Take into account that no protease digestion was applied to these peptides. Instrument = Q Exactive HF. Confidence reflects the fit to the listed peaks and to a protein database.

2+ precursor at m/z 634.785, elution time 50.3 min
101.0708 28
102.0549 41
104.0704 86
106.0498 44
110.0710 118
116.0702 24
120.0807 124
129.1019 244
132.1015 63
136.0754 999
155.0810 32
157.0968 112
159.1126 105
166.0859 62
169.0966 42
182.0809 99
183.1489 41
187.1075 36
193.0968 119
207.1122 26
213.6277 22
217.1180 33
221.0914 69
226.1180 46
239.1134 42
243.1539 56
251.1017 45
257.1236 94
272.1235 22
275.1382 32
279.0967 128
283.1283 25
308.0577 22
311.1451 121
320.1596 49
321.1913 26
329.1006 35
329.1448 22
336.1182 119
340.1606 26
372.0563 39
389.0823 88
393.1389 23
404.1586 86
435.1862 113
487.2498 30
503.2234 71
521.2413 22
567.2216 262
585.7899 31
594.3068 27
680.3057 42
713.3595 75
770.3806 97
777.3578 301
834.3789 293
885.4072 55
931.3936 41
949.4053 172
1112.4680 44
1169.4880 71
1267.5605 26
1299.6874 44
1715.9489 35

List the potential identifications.
VGYDGPIYM(ox)TH
Confidence: 0.99
Could also be: none

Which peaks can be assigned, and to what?
  110.0710 H immonium
  129.1019 a2
  136.0754 Y immonium
  155.0810 internal GP
  157.0968 b2
  193.0968 internal GY-CO
  221.0914 internal GY
  239.1134 y2-H2O
  251.1017 internal YD-CO
  257.1236 y2
  279.0967 internal YD
  320.1596 b3
  336.1182 internal GYD
  340.1606 y3-CH4SO
  393.1389 internal GYDG
  404.1586 y3
  435.1862 b4
  503.2234 y4-CH4SO
  521.2413 internal PIYM(ox)
  567.2216 y4
  680.3057 y5
  713.3595 y6-CH4SO
  770.3806 y7-CH4SO
  777.3578 y6
  834.3789 y7
  885.4072 y8-CH4SO
  931.3936 y8-H2O
  949.4053 y8
  1112.4680 y9
  1169.4880 y10

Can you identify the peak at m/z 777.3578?
The signal at m/z 777.3578 is annotated y6: the last 6 residues (PIYMTH), charge 1+.